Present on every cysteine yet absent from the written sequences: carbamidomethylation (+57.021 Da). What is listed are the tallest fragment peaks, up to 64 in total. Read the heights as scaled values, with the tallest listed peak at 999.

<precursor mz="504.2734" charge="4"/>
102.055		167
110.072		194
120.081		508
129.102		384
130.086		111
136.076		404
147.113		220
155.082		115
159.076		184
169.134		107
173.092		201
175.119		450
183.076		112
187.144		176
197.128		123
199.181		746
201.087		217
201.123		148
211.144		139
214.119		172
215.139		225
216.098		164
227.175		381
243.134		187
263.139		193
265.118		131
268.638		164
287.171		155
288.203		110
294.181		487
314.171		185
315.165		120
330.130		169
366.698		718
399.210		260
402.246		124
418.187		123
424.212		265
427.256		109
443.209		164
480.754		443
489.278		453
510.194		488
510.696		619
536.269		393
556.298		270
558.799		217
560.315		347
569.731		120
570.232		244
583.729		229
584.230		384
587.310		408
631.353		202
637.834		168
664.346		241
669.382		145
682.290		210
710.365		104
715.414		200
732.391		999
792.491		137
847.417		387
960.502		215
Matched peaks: 175.119 -> y(1) | 399.210 -> y(3) | 536.269 -> y(4) | 268.638 -> y(4)++ | 732.391 -> y(6) | 366.698 -> y(6)++ | 847.417 -> y(7) | 424.212 -> y(7)++ | 960.502 -> y(8) | 480.754 -> y(8)++ | 558.799 -> y(10)++ | 587.310 -> y(11)++ | 637.834 -> y(12)++ | 227.175 -> b(2) | 427.256 -> b(4) | 556.298 -> b(5) | 669.382 -> b(6) | 664.346 -> y(13)-H2O++ | 199.181 -> a(2) | 155.082 -> AT-H2O internal | 159.076 -> TG internal | 169.134 -> PV-CO internal | 173.092 -> AT internal | 183.076 -> EA-H2O internal | 197.128 -> PV internal | 201.087 -> EA internal | 214.119 -> GGV internal | 215.139 -> LE-CO internal | 216.098 -> TGG internal | 243.134 -> LE internal | 314.171 -> LEA internal | 315.165 -> TGGV internal | 330.130 -> EAQ(deam) internal | 102.055 -> E immonium | 110.072 -> H immonium
Best match: LLEAQ(deam)IATGGVIDPVHSHR
ID confidence: 0.99
Modified residues: deamidation on Q5
Molecular formula: C88H144N26O28
Theoretical neutral mass: 2013.0643 Da
Bond coverage: 13 of 18
Observed mass: 2013.064 Da

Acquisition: The sample was prepared from Homo sapiens. Experimental condition: material: saliva; clinical group: healthy; fraction: 8. The protease here was trypsin. Fragmentation was carried out by HCD.